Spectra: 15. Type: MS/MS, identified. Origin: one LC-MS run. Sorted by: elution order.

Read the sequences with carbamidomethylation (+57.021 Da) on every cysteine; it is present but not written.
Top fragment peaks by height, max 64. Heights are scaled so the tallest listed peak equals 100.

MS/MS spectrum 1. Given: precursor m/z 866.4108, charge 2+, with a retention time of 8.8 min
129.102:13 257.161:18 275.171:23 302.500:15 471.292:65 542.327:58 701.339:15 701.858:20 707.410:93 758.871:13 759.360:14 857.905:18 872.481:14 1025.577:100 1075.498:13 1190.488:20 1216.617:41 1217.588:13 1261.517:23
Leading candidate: SQDGQSEQKSDAPVQK
Confidence: good, 90%
Elemental formula: C69H114N22O30
Monoisotopic mass: 1730.8071 Da
Share of listed intensity explained: 55%
From protein: CSD domain-containing protein (A0A7M7QLH7)
Taxon: Nasonia vitripennis
Measured neutral mass: 1730.807 Da
Matched peaks:
129.102: y1-H2O
257.161: y2-H2O
275.171: y2
471.292: y4
542.327: y5
701.339: y13^2+
758.871: y14^2+
857.905: prec-NH3^2+
872.481: y8
1190.488: b11
1216.617: y11
1261.517: b12

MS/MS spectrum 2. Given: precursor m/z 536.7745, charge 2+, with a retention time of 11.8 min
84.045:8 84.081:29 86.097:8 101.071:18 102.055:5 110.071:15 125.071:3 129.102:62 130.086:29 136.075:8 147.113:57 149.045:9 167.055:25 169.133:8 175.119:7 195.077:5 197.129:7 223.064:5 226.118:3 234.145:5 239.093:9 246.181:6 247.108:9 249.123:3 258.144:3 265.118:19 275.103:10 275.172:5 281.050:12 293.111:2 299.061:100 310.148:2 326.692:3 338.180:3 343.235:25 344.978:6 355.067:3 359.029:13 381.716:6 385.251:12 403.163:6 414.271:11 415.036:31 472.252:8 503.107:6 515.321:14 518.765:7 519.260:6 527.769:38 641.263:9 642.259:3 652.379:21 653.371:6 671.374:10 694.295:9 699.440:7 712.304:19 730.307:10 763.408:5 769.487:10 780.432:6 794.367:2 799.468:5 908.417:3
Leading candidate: EYQHTAPVK
Confidence: firm, 99%
Elemental formula: C48H73N13O15
Monoisotopic mass: 1071.5349 Da
Share of listed intensity explained: 57%
Measured neutral mass: 1071.534 Da
Matched peaks:
84.045: immonium E-H2O
84.081: immonium K-NH3
101.071: immonium Q
102.055: a1
110.071: immonium H
129.102: y1-H2O
130.086: y1-NH3
136.075: immonium Y
147.113: y1
169.133: int(PV-CO)
197.129: int(PV)
246.181: y2
265.118: a2
275.103: b2-H2O
293.111: b2
326.692: y6^2+
343.235: y3
381.716: y7-H2O^2+
403.163: b3-H2O
414.271: y4
472.252: y8^2+
515.321: y5
527.769: prec-H2O^2+
641.263: b5-H2O
642.259: b5-NH3
652.379: y6
712.304: b6-H2O
730.307: b6
763.408: y7-NH3
780.432: y7
908.417: b8-H2O

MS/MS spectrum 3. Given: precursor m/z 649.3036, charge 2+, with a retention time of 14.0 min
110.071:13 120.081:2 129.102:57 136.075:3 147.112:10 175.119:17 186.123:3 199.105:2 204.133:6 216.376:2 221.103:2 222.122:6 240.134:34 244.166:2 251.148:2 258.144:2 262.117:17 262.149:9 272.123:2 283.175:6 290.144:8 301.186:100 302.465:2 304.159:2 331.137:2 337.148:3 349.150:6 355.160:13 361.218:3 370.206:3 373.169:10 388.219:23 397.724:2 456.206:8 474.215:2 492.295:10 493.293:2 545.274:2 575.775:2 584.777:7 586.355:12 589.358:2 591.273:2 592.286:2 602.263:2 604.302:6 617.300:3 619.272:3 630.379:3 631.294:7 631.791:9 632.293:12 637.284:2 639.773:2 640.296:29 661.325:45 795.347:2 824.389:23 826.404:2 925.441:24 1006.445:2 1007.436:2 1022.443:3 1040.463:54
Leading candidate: EKDTYGNEVSR
Confidence: firm, 99%
Elemental formula: C53H84N16O22
Monoisotopic mass: 1296.5946 Da
Share of listed intensity explained: 45%
Measured neutral mass: 1296.593 Da
Matched peaks:
136.075: immonium Y
175.119: y1
240.134: b2-H2O
258.144: b2
262.149: y2
355.160: b3-H2O
361.218: y3
373.169: b3
456.206: b4-H2O
474.215: b4
575.775: y10-H2O^2+
584.777: y10^2+
604.302: y5
619.272: b5-H2O
637.284: b5
640.296: prec-H2O^2+
661.325: y6
824.389: y7
925.441: y8
1022.443: y9-H2O
1040.463: y9

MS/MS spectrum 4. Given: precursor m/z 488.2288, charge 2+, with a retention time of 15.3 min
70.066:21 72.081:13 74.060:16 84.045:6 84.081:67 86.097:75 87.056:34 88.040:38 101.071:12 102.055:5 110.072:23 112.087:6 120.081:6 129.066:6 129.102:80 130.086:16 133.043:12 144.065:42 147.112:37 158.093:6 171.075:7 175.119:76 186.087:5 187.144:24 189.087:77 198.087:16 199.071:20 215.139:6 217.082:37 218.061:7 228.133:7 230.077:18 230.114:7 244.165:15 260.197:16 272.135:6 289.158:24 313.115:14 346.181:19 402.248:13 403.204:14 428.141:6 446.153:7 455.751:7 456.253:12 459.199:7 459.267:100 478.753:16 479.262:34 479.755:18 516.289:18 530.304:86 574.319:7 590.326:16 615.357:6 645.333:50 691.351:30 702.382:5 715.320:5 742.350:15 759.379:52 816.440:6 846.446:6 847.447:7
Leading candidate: DTNDAGLNR
Confidence: firm, 99%
Elemental formula: C37H62N14O17
Monoisotopic mass: 974.4417 Da
Share of listed intensity explained: 55%
From protein: Trifunctional enzyme subunit alpha, mitochondrial (A0A7M7GF85)
Taxon: Nasonia vitripennis
Measured neutral mass: 974.443 Da
Matched peaks:
74.060: immonium T
86.097: immonium L/I
87.056: immonium N
88.040: a1
101.071: int(AG-CO)
112.087: immonium R-NH3
129.066: int(AG)
158.093: y1-NH3
175.119: y1
189.087: a2
199.071: b2-H2O
217.082: b2
228.133: int(LN)
230.077: int(ND)
272.135: y2-NH3
289.158: y2
313.115: b3-H2O
402.248: y3
428.141: b4-H2O
446.153: b4
459.267: y4
530.304: y5
645.333: y6
742.350: y7-NH3
759.379: y7

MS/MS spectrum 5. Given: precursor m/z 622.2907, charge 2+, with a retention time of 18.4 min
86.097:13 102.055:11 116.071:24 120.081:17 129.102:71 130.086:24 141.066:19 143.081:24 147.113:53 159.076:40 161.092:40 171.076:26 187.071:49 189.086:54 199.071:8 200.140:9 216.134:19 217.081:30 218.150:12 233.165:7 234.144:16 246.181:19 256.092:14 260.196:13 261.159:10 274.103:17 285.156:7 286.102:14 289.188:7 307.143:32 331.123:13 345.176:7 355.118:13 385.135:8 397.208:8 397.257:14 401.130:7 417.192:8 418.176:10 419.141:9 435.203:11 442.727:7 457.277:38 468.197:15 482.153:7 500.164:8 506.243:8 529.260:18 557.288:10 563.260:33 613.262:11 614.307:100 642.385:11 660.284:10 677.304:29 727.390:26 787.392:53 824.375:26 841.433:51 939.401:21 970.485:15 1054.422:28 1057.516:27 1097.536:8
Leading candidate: GESENIGCHIK
Confidence: firm, 99%
Elemental formula: C50H82N16O19S
Monoisotopic mass: 1242.5663 Da
Share of listed intensity explained: 45%
Measured neutral mass: 1242.567 Da
Matched peaks:
86.097: immonium L/I
102.055: immonium E
129.102: y1-H2O
130.086: y1-NH3
147.113: y1
159.076: a2
187.071: b2
256.092: b3-H2O
260.196: y2
274.103: b3
285.156: int(NIG)
331.123: int(SEN)
355.118: int(GCH)
385.135: b4-H2O
397.257: y3
500.164: b5-NH3
529.260: y9^2+
557.288: y4
614.307: y5
727.390: y6
841.433: y7
970.485: y8
1057.516: y9
Likely interfering peptide: STDDFNGAQCK [z=2] - b2 189.086, y2 307.143, b4 419.141, y3 435.203, y5 563.260, y6 677.304, y7 824.375, y8 939.401, y9 1054.422

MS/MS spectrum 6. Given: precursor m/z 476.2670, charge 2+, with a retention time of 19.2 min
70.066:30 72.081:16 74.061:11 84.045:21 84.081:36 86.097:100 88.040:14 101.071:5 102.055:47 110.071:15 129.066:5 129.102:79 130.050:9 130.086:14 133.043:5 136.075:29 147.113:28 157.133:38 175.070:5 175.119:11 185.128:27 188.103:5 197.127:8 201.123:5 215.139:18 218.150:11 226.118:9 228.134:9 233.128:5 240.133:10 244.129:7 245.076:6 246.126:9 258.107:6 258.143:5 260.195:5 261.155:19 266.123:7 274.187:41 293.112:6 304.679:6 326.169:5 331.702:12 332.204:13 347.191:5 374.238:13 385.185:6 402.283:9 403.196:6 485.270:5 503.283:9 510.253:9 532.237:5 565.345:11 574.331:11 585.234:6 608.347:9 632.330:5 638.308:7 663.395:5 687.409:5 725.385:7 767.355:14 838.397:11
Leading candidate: EITPHINK
Confidence: firm, 99%
Elemental formula: C42H70N12O13
Monoisotopic mass: 950.5185 Da
Share of listed intensity explained: 49%
From protein: TATA-binding protein interacting (TIP20) domain-containing protein (A0A7M7G789)
Taxon: Nasonia vitripennis
Measured neutral mass: 950.519 Da
Matched peaks:
70.066: immonium P
74.061: immonium T
84.045: immonium E-H2O
84.081: immonium K-NH3
86.097: immonium L/I
102.055: a1
110.071: immonium H
129.102: y1-H2O
130.086: y1-NH3
147.113: y1
215.139: a2
244.129: y2-NH3
261.155: y2
304.679: y5^2+
326.169: b3-H2O
374.238: y3
608.347: y5
Likely interfering peptide: LAEQYEAK [z=2] - b2 185.128, y2 218.150, y3 347.191, y4 510.253, y5 638.308, y6 767.355, y7 838.397

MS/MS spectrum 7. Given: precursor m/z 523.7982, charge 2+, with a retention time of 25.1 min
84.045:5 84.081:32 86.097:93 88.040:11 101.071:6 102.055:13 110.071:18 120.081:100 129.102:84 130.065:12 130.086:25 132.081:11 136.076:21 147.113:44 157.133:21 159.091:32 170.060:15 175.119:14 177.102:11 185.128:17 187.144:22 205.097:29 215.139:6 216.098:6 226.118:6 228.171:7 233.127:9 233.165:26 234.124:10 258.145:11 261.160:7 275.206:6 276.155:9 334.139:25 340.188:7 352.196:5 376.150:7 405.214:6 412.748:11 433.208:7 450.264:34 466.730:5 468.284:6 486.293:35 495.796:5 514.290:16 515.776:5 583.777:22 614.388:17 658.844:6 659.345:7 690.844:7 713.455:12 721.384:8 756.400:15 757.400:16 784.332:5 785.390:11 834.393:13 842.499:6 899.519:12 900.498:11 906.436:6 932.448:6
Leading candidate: FGEVKPIEK
Confidence: firm, 99%
Elemental formula: C49H79N11O14
Monoisotopic mass: 1045.5808 Da
Share of listed intensity explained: 59%
From protein: SAP domain-containing protein (100114158, A0A7M7G652)
Taxon: Nasonia vitripennis
Measured neutral mass: 1045.582 Da
Matched peaks:
84.045: immonium E-H2O
84.081: immonium K-NH3
86.097: immonium L/I
102.055: immonium E
120.081: immonium F
129.102: y1-H2O
130.086: y1-NH3
147.113: y1
177.102: a2
205.097: b2
228.171: int(VK)
258.145: y2-H2O
276.155: y2
334.139: b3
340.188: int(PIE)
405.214: a4
412.748: y7-H2O^2+
433.208: b4
450.264: y8^2+
468.284: y4-H2O
486.293: y4
614.388: y5
713.455: y6
842.499: y7
899.519: y8

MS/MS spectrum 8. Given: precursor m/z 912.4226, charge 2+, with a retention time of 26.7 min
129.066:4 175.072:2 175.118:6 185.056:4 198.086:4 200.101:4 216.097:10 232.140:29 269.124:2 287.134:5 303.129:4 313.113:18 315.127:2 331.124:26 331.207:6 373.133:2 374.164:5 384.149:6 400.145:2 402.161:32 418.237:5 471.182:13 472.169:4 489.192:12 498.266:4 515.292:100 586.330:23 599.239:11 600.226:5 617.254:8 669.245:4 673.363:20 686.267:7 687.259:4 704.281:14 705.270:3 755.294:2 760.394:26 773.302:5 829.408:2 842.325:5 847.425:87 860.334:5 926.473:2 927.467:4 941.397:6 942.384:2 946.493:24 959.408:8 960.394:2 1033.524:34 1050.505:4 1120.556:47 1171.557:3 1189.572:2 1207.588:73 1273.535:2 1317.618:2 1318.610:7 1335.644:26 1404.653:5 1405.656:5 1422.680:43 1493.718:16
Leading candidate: DSQASQSSSVSSSAPSVGR
Confidence: firm, 99%
Elemental formula: C70H118N24O33
Monoisotopic mass: 1822.8293 Da
Share of listed intensity explained: 94%
From protein: ATP-grasp domain-containing protein (A0A7M7QMB8)
Taxon: Nasonia vitripennis
Measured neutral mass: 1822.831 Da
Matched peaks:
175.072: a2
175.118: y1
185.056: b2-H2O
198.086: int(SQ-H2O)
200.101: int(QA)
216.097: int(SQ)
232.140: y2
269.124: int(SQA-H2O)
287.134: int(SQA)
303.129: a3
313.113: b3-H2O
331.124: b3
331.207: y3
374.164: a4
384.149: b4-H2O
402.161: b4
418.237: y4
471.182: b5-H2O
472.169: b5-NH3
489.192: b5
498.266: y5-NH3
515.292: y5
586.330: y6
599.239: b6-H2O
600.226: b6-NH3
617.254: b6
673.363: y7
686.267: b7-H2O
687.259: b7-NH3
704.281: b7
760.394: y8
773.302: b8-H2O
829.408: y9-H2O
847.425: y9
860.334: b9-H2O
946.493: y10
959.408: b10-H2O
960.394: b10-NH3
1033.524: y11
1120.556: y12
1189.572: y13-H2O
1207.588: y13
1318.610: y14-NH3
1335.644: y14
1405.656: y15-NH3
1422.680: y15
1493.718: y16

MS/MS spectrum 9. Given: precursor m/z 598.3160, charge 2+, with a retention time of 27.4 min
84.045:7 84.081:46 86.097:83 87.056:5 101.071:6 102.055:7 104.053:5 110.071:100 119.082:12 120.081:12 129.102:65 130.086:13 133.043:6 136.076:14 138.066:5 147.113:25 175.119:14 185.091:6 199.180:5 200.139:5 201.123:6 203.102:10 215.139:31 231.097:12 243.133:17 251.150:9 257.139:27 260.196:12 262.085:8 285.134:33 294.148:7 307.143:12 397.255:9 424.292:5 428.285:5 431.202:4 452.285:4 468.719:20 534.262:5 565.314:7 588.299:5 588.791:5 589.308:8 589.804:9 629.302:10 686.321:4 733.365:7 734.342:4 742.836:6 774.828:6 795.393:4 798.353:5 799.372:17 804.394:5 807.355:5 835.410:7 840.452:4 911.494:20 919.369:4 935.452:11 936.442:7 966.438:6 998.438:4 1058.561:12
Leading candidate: HFANTLDHLK
Confidence: firm, 99%
Elemental formula: C54H82N16O15
Monoisotopic mass: 1194.6146 Da
Share of listed intensity explained: 65%
From protein: Vacuolar protein sorting-associated protein 35 (100120819, A0A7M7G6D6)
Taxon: Nasonia vitripennis
Measured neutral mass: 1194.617 Da
Matched peaks:
84.081: immonium K-NH3
86.097: immonium L/I
87.056: immonium N
110.071: immonium H
120.081: immonium F
129.102: y1-H2O
130.086: y1-NH3
147.113: y1
215.139: int(TL)
251.150: int(HL)
257.139: a2
260.196: y2
285.134: b2
397.255: y3
468.719: b8^2+
589.308: prec-H2O^2+
589.804: prec-NH3^2+
799.372: b7
840.452: y7
911.494: y8
1058.561: y9

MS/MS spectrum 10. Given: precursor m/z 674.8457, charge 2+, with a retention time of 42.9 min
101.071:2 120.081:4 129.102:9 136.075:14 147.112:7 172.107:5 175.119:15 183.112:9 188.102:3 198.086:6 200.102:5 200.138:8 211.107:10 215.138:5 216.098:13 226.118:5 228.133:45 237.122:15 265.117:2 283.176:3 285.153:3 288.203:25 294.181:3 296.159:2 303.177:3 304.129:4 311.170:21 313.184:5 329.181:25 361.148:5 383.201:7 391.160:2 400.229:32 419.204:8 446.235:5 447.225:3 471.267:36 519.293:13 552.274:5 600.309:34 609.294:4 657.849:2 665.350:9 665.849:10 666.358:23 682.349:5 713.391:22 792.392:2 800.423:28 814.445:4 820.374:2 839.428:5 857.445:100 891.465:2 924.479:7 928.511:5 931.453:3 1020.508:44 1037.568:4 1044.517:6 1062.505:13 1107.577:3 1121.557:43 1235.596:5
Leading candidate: INTYGSLEAPGAR
Confidence: firm, 99%
Elemental formula: C58H93N17O20
Monoisotopic mass: 1347.6783 Da
Share of listed intensity explained: 71%
Measured neutral mass: 1347.677 Da
Matched peaks:
136.075: immonium Y
175.119: y1
188.102: int(NT-CO)
198.086: int(NT-H2O)
200.138: a2
211.107: b2-NH3
216.098: int(NT)
226.118: int(APG)
228.133: b2
237.122: int(TY-CO)
265.117: int(TY)
303.177: y3
311.170: b3-H2O
329.181: b3
383.201: y4-NH3
400.229: y4
471.267: y5
552.274: y11-H2O^2+
600.309: y6
609.294: y12-H2O^2+
713.391: y7
800.423: y8
839.428: y9-H2O
857.445: y9
931.453: b9-H2O
1020.508: y10
1121.557: y11
1235.596: y12

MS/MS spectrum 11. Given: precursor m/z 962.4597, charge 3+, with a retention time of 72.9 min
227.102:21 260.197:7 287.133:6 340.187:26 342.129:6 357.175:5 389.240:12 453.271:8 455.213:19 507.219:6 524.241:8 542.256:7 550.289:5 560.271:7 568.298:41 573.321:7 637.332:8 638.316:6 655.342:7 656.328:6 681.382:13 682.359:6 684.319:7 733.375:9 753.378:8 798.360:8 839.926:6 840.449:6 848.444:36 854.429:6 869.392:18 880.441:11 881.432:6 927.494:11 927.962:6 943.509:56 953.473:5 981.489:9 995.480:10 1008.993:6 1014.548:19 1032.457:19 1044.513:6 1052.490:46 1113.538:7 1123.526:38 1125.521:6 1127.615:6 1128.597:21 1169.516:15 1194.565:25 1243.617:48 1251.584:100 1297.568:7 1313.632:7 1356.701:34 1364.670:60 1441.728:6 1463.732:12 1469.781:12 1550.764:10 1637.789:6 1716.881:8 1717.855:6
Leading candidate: TVRPGLAEFQAEAAFQHYAYSVGGCR
Confidence: good, 90%
Elemental formula: C128H189N37O38S
Monoisotopic mass: 2884.3715 Da
Share of listed intensity explained: 10%
Measured neutral mass: 2884.357 Da
Matched peaks:
550.289: b10^2+
798.360: y7
869.392: y8
1008.993: b18^2+
1032.457: y9
1044.513: b19^2+
1169.516: y10
1297.568: y11
1441.728: b14
1716.881: b16

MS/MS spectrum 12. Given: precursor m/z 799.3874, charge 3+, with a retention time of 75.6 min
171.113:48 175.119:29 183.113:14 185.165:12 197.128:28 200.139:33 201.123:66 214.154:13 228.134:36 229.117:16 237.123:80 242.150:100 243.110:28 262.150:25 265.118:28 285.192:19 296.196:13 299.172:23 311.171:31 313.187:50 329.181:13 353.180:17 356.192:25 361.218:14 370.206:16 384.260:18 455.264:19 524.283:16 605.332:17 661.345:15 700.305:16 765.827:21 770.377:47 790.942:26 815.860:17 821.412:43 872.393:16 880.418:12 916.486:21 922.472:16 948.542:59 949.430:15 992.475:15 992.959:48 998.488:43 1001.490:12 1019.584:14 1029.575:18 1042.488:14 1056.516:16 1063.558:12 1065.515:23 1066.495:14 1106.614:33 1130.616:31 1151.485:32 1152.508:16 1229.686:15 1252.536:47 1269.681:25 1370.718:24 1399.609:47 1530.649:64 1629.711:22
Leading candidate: GLAAVGGQLVMFTSDQCHYSVR
Confidence: firm, 99%
Elemental formula: C103H162N30O32S2
Monoisotopic mass: 2395.1413 Da
Share of listed intensity explained: 42%
Measured neutral mass: 2395.140 Da
Matched peaks:
171.113: b2
175.119: y1
214.154: a3
228.134: int(AVG)
242.150: b3
243.110: int(GGQ)
285.192: a4
299.172: int(GQL)
313.187: b4
356.192: int(GGQL)
361.218: y3
524.283: y4
661.345: y5
700.305: y11^2+
765.827: y12^2+
949.430: y7
992.959: y17^2+
1042.488: y18^2+
1151.485: y9
1252.536: y10
1399.609: y11
1530.649: y12
1629.711: y13

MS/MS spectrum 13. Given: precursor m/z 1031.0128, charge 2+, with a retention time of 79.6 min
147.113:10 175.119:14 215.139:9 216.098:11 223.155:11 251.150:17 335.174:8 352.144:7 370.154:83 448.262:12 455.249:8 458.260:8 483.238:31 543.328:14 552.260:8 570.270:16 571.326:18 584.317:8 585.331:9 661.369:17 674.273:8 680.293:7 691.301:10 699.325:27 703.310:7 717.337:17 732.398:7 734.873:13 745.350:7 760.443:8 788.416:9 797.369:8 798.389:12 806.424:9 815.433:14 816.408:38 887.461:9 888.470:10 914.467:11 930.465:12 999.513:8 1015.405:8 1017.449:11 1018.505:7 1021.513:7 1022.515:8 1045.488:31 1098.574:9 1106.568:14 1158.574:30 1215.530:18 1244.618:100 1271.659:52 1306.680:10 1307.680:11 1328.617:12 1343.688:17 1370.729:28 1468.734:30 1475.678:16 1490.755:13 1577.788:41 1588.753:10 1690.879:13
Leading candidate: FDSNNLVLIDDNGTPLGTR
Confidence: good, 90%
Elemental formula: C88H141N25O32
Monoisotopic mass: 2060.0174 Da
Share of listed intensity explained: 21%
From protein: Large ribosomal subunit protein uL14m (100115115, A0A7M7GMA4)
Taxon: Nasonia vitripennis
Measured neutral mass: 2060.011 Da
Matched peaks:
175.119: y1
543.328: y5
674.273: b6-NH3
691.301: b6
815.433: y8
930.465: y9
999.513: b9-NH3
1045.488: y10
1158.574: y11
1271.659: y12
1370.729: y13
Likely interfering peptide: TMHISFVPEEEVGGVLGMK [z=2] - y1 147.113, y3 335.174, b3 370.154, y4 448.262, b4 483.238, b5 570.270, y7 661.369, b6 717.337, y8 760.443, b7 816.408, y12 1244.618, y13 1343.688, y14 1490.755, y15 1577.788, y16 1690.879

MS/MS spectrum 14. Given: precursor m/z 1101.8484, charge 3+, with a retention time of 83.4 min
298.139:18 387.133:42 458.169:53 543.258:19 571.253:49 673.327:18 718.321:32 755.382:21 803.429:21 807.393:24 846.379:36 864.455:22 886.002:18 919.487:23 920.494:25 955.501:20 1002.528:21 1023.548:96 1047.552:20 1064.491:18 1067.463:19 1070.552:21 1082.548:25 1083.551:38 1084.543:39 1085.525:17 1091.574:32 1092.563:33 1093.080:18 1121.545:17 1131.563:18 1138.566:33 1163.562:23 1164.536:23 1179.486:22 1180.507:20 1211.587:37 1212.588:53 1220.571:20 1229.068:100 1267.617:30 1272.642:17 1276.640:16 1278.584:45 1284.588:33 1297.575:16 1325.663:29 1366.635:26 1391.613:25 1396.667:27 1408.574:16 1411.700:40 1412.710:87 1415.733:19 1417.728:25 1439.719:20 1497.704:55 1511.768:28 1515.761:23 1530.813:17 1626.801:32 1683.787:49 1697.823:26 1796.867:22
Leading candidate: QTPYEQCQEMLVIWTEEDPEASIEHLK
Confidence: good, 90%
Elemental formula: C144H219N35O50S2
Monoisotopic mass: 3302.5111 Da
Share of listed intensity explained: 18%
Measured neutral mass: 3302.523 Da
Matched peaks:
1023.548: y9
1121.545: y10-NH3
1138.566: y10
1267.617: y11
1396.667: y12
1408.574: b11
1497.704: y13
1683.787: y14
1796.867: y15

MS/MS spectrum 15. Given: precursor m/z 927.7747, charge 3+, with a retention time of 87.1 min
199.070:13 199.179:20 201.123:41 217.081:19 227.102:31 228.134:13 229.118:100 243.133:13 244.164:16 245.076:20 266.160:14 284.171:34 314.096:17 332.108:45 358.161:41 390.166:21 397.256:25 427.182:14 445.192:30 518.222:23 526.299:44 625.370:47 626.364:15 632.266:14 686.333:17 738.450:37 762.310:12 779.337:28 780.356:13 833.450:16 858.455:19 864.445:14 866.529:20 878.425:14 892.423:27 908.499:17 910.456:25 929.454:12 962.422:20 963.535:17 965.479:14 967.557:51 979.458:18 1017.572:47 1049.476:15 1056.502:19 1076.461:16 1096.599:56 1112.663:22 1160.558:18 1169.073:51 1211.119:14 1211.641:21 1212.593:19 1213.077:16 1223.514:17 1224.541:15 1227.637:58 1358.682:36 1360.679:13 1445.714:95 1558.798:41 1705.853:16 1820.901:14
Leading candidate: IDESPEYQNFLSMMETQIVELHK
Confidence: firm, 99%
Elemental formula: C122H189N29O41S2
Monoisotopic mass: 2780.3037 Da
Share of listed intensity explained: 72%
From protein: T-complex protein 11-like protein 1 (A0A7M7LQU4)
Taxon: Nasonia vitripennis
Measured neutral mass: 2780.302 Da
Matched peaks:
199.070: int(ES-H2O)
201.123: a2
217.081: int(ES)
227.102: int(PE)
229.118: b2
243.133: int(EL)
245.076: int(DE)
266.160: y2-H2O
284.171: y2
314.096: int(DES-H2O)
332.108: int(DES)
358.161: b3
390.166: int(PEY)
397.256: y3
427.182: b4-H2O
445.192: b4
518.222: int(PEYQ)
526.299: y4
625.370: y5
632.266: int(PEYQN)
738.450: y6
779.337: int(PEYQNF)
910.456: y15^2+
962.422: b8
965.479: y16-H2O^2+
967.557: y8
1076.461: b9
1096.599: y9
1160.558: y19-NH3^2+
1169.073: y19^2+
1212.593: y20^2+
1223.514: b10
1227.637: y10
1358.682: y11
1445.714: y12
1558.798: y13
1705.853: y14

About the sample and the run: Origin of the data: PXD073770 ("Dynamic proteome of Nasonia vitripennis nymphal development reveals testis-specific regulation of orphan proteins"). The analysed material came from Nasonia vitripennis. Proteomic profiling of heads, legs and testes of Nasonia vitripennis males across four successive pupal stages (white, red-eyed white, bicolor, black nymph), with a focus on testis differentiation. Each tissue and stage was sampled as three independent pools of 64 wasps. Cleavage enzyme: trypsin. Acquisition was done on Q Exactive HF.